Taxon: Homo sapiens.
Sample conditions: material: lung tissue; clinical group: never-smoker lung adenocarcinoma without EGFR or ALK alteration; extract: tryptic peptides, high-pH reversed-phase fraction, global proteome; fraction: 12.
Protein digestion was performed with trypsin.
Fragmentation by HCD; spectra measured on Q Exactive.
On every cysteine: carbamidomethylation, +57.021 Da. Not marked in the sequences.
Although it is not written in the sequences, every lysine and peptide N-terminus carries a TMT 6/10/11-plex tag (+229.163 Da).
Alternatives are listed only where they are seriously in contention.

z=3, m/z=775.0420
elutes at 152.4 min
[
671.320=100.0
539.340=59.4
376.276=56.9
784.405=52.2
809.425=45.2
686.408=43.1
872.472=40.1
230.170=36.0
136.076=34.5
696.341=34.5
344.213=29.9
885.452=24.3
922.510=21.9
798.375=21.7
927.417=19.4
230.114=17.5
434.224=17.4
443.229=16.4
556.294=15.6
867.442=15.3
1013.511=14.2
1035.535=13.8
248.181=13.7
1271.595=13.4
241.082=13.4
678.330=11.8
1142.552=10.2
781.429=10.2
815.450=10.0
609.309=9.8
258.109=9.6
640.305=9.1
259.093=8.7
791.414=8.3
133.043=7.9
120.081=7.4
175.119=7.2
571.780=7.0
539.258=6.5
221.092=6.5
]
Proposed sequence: YSESLLCSNLESATYSNR (prob. 99%)
Elemental formula: C95[13C]4H156N25[15N]O36S
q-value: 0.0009
Source protein: Mitochondrial import receptor subunit TOM34 (TOMM34, Q15785)
Species: Homo sapiens
Observed mass: 2322.104 Da
Stretches of unproven order: Y1-E3, C7-L10, S12-A13, Y15-N17
Marked peaks:
| m/z | ion |
|---|---|
| 175.119 | y1 |
| 539.258 | y4 |
| 640.305 | y5 |
| 798.375 | y7 |
| 927.417 | y8 |
| 609.309 | b3 |
| 696.341 | b4 |
| 809.425 | b5 |
| 922.510 | b6 |
| 678.330 | b4-H2O |
| 791.414 | b5-H2O |
| 781.429 | a5 |
| 133.043 | immonium C(cam) |
| 136.076 | immonium Y |
| 230.170 | cleaved tag |